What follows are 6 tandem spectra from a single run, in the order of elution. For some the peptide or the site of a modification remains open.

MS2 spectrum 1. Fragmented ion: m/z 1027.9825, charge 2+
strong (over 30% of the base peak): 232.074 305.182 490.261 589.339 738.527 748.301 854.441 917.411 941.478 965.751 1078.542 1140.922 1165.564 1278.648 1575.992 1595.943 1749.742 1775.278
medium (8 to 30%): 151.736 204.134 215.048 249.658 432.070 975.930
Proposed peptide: AC(+57.02)VDSGWISHSHQVGQTGK with an M+1 precursor (confident)
Annotation: y(2) 204.134, b(2) 232.074, y(3) 305.182, y(5) 490.261, y(6) 589.339, y(8) 854.441, b(17)-NH3 2+ 917.411, y(9) 941.478, y(10) 1078.542, y(11) 1165.564, y(12) 1278.648, b(16) 1749.742

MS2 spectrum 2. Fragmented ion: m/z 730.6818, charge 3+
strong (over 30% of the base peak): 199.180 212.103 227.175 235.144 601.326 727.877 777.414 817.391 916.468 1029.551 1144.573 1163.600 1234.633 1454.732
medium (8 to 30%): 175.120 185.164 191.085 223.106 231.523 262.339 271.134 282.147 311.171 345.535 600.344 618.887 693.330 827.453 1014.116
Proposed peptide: MSQTAESPNVDLVTDHAAFR with an M+1 precursor (probable)
Annotation: y(1) 175.120, a(2) 191.085, PN internal 212.103, PNV internal 311.171, y(5) 601.326, y(13) 2+ 727.877, y(7) 817.391, y(8) 916.468, y(9) 1029.551, y(10) 1144.573, y(13) 1454.732

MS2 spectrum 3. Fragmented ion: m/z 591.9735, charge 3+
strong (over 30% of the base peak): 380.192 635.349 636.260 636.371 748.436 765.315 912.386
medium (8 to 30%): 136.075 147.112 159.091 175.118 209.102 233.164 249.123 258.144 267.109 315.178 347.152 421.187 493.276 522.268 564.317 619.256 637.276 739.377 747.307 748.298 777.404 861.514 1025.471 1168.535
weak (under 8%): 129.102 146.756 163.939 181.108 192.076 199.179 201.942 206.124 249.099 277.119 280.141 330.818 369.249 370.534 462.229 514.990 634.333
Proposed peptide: EHIIAAILFENTMDR with an M+1 precursor (confident)
Annotation: y(1) 175.118, b(2)-H2O 249.099, FE-CO internal 249.123, b(2) 267.109, FE internal 277.119, IIAA internal 369.249, b(3) 380.192, y(3) 421.187, b(4) 493.276, b(5) 564.317, y(5)-NH3 619.256, b(6) 635.349, y(6)-H2O 747.307, y(6)-NH3 748.298, b(7) 748.436, y(6) 765.315, b(8) 861.514, y(7) 912.386, y(8) 1025.471

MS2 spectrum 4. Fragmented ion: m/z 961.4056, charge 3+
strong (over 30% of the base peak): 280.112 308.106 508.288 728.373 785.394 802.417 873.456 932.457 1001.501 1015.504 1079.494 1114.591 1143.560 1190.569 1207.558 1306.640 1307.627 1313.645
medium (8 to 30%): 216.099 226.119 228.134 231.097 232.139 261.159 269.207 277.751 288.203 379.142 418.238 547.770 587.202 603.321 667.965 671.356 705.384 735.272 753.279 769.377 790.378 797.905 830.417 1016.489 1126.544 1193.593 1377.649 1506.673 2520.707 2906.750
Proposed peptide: C(+57.02)FASDTAMEC(+57.02)TTEAVQM(+15.99)FGGYGYIR with an M+1 precursor (confident)
Annotation: VQ internal 228.134, TE internal 231.097, a(2) 280.112, y(2) 288.203, b(2) 308.106, b(3) 379.142, y(4) 508.288, y(5) 671.356, y(6) 728.373, b(7)-H2O 735.272, b(7) 753.279, y(7) 785.394, y(8) 932.457, y(9)-CH4SO 1015.504, y(9) 1079.494, y(10)-CH4SO 1143.560, y(10) 1207.558, y(11) 1306.640, y(12) 1377.649

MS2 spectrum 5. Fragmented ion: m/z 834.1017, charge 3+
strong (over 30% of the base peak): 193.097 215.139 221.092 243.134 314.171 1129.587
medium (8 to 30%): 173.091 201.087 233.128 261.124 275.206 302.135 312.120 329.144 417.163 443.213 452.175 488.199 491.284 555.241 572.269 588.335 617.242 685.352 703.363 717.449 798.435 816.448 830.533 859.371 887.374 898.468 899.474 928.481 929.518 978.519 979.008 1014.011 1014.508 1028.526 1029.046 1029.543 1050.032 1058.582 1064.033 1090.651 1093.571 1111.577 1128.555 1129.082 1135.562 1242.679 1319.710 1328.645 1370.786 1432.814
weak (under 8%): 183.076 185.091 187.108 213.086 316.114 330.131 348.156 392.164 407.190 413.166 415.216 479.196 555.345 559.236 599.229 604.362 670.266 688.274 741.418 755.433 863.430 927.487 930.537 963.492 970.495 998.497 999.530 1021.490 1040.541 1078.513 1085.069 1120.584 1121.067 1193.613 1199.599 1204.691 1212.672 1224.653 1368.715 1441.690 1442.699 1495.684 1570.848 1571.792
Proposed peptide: IEAETGEEAAQKLAELLDKDNVL with an M+1 precursor (confident)
Annotation: a(2) 215.139, b(2) 243.134, AET internal 302.135, EAE-H2O internal 312.120, b(3) 314.171, GEE internal 316.114, DNV internal 329.144, EAE internal 330.131, a(4) 415.216, ETGE internal 417.163, b(4) 443.213, y(5) 588.335, y(6)-H2O 685.352, y(6) 703.363, y(13)-NH3 2+ 741.418, y(7)-H2O 798.435, y(7) 816.448, b(8) 859.371, y(8) 929.518, y(18) 2+ 978.519, y(19) 2+ 1029.046, y(19) 2+ isotope 1029.543, y(9) 1058.582, y(20) 2+ 1093.571, y(21)-NH3 2+ 1120.584, y(21) 2+ 1129.082, y(21) 2+ isotope 1129.587, y(22) 2+ 1193.613, y(11) 1242.679, y(12) 1370.786

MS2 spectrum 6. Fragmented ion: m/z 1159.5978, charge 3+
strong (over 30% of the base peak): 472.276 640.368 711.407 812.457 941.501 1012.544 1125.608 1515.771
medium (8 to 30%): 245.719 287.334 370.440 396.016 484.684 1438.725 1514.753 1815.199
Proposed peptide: ETGAIVTAEEHSVIGGLAGAVC(+57.02)EVLAETAPAPVEK with an M+1 precursor (possible)
Annotation: y(4) 472.276, y(6) 640.368, y(7) 711.407, y(8) 812.457, y(9) 941.501, y(10) 1012.544, y(11) 1125.608

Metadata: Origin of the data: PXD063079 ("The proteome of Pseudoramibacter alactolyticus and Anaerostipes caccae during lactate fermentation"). The study covers Anaerostipes caccae and Pseudoramibacter alactolyticus. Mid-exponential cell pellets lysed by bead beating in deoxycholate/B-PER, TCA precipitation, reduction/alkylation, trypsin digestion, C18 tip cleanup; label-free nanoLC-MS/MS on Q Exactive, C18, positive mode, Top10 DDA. Sample conditions: material: cells; time: mid-exponential phase. Enzyme: trypsin. The peptide ions were fragmented by HCD; the mass spectrometer was Q Exactive.